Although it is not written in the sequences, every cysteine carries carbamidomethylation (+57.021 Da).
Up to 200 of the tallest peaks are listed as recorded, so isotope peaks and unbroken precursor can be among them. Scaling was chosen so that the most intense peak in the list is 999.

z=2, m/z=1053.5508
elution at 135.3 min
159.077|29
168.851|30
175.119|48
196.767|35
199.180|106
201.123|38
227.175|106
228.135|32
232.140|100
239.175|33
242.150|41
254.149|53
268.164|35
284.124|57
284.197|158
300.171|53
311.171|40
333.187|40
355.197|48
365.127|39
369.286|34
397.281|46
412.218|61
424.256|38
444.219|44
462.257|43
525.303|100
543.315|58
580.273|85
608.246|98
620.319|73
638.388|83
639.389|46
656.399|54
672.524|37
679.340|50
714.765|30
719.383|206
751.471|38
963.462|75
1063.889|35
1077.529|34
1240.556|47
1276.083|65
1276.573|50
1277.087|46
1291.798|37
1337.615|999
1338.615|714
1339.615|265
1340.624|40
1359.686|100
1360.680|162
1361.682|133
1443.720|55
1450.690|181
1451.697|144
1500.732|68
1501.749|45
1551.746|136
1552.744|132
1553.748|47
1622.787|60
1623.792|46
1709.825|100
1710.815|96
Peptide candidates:
1. LLGLSATLPNYEDVATCLR [0.99]
PTMs: only the fixed ones
Elemental formula: C92H152N24O30S
Explained intensity: 66%
Bond coverage: 12 of 18
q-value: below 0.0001
Protein match: U5 small nuclear ribonucleoprotein 200 kDa helicase (snrnp200, A0A8C4EB94)
Location: 646-664
Protein's organism: Dicentrarchus labrax
Labelled peaks:
1337.615	y(11)
1338.615	y(11) iso1
1339.615	y(11) iso2
719.383	y(6)
1450.690	y(12)
284.197	b(3)
1451.697	y(12) iso1
1551.746	y(13)
1552.744	y(13) iso1
199.180	a(2)
227.175	b(2)
1709.825	y(15)
1710.815	y(15) iso1
638.388	b(7)-H2O
963.462	y(8)
620.319	y(5)
1622.787	y(14)
656.399	b(7)
175.119	y(1)
1240.556	y(10)
1553.748	y(13) iso2
397.281	b(4)
1623.792	y(14) iso1
639.389	b(7)-H2O iso1
1340.624	y(11) iso3
201.123	int. LS
751.471	b(8)-H2O
369.286	a(4)
159.077	int. SA

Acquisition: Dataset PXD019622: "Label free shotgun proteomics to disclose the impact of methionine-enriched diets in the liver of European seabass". The sample analysed here came from Dicentrarchus labrax. The peptides result from digestion with trypsin. The peptides were measured on Q Exactive.